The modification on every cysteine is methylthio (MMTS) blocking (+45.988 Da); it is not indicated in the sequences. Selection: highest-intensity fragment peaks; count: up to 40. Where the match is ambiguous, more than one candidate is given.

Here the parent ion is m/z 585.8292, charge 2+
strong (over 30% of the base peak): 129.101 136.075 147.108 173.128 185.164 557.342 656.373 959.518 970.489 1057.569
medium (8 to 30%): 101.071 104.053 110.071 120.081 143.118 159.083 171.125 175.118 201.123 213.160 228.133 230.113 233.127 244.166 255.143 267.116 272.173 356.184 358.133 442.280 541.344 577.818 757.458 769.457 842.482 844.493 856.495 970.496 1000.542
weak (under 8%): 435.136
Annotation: 175.118: y1 +R, 272.173: y2 +P, 442.280: y4 +AV, 541.344: y5 +V, 656.373: y6 +D, 769.457: y7 +L, 856.495: y8 +S, 1000.542: y10 +GS, 1057.569: y11 +G, 228.133: b3 +LGG, 255.143: y2-NH3, 143.118: a2
Interpretation: LGGSSLDVAVPR
Chance of being right: 99%
Also possible: nothing close
PTMs: none
Formula: C50H87N15O17
Error: +2.9 ppm

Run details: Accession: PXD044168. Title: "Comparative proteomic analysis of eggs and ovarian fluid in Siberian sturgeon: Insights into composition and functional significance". The sample is from Acipenser baerii. Egg proteins extracted in urea/CHAPS lysis buffer; FASP digestion with TCEP/MMTS and trypsin; Evosep One 88 min gradient on C18 AQ column; Orbitrap Exploris 480 data-dependent acquisition, top 40, HCD NCE 30%. Cleavage enzyme: trypsin. MS instrument: Orbitrap Exploris 480.